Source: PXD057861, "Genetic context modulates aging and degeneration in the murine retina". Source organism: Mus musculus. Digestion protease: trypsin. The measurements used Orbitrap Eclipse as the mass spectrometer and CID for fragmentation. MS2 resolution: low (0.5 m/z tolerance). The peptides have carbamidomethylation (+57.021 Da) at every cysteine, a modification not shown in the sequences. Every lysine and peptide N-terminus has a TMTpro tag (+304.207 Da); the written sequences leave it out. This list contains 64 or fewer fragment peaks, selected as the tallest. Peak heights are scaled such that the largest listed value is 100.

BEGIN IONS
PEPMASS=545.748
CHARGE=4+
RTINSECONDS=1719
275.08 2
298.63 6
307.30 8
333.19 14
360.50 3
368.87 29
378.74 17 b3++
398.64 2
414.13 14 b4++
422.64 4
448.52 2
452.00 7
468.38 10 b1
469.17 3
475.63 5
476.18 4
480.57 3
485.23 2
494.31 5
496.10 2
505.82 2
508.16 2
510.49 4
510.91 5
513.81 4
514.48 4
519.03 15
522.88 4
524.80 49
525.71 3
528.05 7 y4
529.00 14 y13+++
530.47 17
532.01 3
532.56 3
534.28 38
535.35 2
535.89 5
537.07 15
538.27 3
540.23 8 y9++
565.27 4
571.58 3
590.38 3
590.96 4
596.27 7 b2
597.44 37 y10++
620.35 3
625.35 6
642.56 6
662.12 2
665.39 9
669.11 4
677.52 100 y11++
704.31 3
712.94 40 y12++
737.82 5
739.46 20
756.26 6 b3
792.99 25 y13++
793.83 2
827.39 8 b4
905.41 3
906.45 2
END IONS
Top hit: YQCACNPGYHPTHDR
Reliability: confident, 99%
PTMs: only the fixed ones
Molecular formula: C86[13C]7H135N27[15N]2O28S2
Calculated mass: 2178.9648 Da
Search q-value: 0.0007
Protein match: Fibrillin-1 (Fbn1, Q61554)
Protein's organism: Mus musculus
Precursor neutral mass: 2178.963 Da